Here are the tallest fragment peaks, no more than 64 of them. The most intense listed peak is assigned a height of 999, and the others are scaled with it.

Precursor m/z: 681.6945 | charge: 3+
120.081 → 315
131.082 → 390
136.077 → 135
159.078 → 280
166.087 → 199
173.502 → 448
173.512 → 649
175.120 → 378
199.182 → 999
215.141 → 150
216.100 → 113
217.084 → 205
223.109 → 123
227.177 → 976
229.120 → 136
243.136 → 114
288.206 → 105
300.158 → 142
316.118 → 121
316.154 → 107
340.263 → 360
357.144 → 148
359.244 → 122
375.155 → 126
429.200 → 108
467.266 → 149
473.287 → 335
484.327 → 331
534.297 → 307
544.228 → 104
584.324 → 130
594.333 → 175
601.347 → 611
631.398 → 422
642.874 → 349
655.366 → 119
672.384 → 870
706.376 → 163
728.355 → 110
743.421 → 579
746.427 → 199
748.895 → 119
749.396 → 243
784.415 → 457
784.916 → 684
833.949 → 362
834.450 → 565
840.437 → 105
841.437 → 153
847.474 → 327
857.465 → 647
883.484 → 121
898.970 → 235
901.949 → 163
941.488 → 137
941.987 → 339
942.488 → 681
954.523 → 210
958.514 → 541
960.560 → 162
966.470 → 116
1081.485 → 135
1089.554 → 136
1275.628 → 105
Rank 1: LIILDEADAMTNAAQNALR (prob. 0.99)
Modifications: none
Molecular formula: C86H147N25O30S
Bonds covered: 14 of 18
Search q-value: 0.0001
From protein: Replication factor C subunit 3 (RFC3, P38629)
Observed mass: 2042.062 Da
Order taken from the database: L4-A7
Annotated peaks:
120.081 → 315 <none>
131.082 → 390 <none>
136.077 → 135 <none>
159.078 → 280 <none>
166.087 → 199 <none>
173.502 → 448 <none>
173.512 → 649 <none>
175.120 → 378 <y1+>
199.182 → 999 <a2+>
215.141 → 150 <none>
216.100 → 113 <TN internal>
217.084 → 205 <none>
223.109 → 123 <none>
227.177 → 976 <b2+>
229.120 → 136 <LD internal>
243.136 → 114 <none>
288.206 → 105 <y2+>
300.158 → 142 <none>
316.118 → 121 <DEA internal>
316.154 → 107 <none>
340.263 → 360 <b3+>
357.144 → 148 <none>
359.244 → 122 <y3+>
375.155 → 126 <none>
429.200 → 108 <LDEA internal>
467.266 → 149 <none>
473.287 → 335 <y4+>
484.327 → 331 <none>
534.297 → 307 <none>
544.228 → 104 <none>
584.324 → 130 <y5-NH3+>
594.333 → 175 <none>
601.347 → 611 <y5+>
631.398 → 422 <none>
642.874 → 349 <none>
655.366 → 119 <none>
672.384 → 870 <y6+>
706.376 → 163 <none>
728.355 → 110 <none>
743.421 → 579 <y7+>
746.427 → 199 <none>
748.895 → 119 <none>
749.396 → 243 <none>
784.415 → 457 <none>
784.916 → 684 <none>
833.949 → 362 <none>
834.450 → 565 <none>
840.437 → 105 <y8-NH3+>
841.437 → 153 <none>
847.474 → 327 <none>
857.465 → 647 <y8+>
883.484 → 121 <b8+>
898.970 → 235 <none>
901.949 → 163 <none>
941.488 → 137 <y9-NH3+>
941.987 → 339 <none>
942.488 → 681 <none>
954.523 → 210 <b9+>
958.514 → 541 <y9+>
960.560 → 162 <none>
966.470 → 116 <none>
1081.485 → 135 <none>
1089.554 → 136 <y10+>
1275.628 → 105 <y12+>

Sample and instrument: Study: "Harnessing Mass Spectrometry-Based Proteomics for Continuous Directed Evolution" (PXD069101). Derived from Saccharomyces cerevisiae. Experimental condition: method: nano C18 LC, Orbitrap Fusion DDA, label-free. For digestion, trypsin was used. How were the ions fragmented? By HCD.